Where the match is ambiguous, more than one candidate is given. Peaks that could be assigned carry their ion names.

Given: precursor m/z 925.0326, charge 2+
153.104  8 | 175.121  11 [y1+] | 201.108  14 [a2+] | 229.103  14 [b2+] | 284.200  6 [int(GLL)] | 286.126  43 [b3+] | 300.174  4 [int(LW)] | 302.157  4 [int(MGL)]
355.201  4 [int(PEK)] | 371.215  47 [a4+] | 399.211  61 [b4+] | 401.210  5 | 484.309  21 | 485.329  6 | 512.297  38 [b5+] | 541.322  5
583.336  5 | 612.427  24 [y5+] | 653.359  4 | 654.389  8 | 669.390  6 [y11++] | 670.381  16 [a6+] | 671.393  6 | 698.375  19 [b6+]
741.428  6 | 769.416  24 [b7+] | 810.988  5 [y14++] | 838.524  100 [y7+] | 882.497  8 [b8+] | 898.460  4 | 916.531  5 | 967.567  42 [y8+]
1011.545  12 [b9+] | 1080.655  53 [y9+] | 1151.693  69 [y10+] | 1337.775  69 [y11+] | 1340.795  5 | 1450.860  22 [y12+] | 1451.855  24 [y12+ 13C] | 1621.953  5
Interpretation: PMGLLWALEPEKPLVR
Confidence in the match: 99%
Mods: none
Formula: C87H141N21O21S
Monoisotopic mass: 1848.0332 Da
Order not shown by the fragments: P1-M2, P10-E11, K12-V15

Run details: Organism of origin: Homo sapiens. The method of fragmentation was HCD.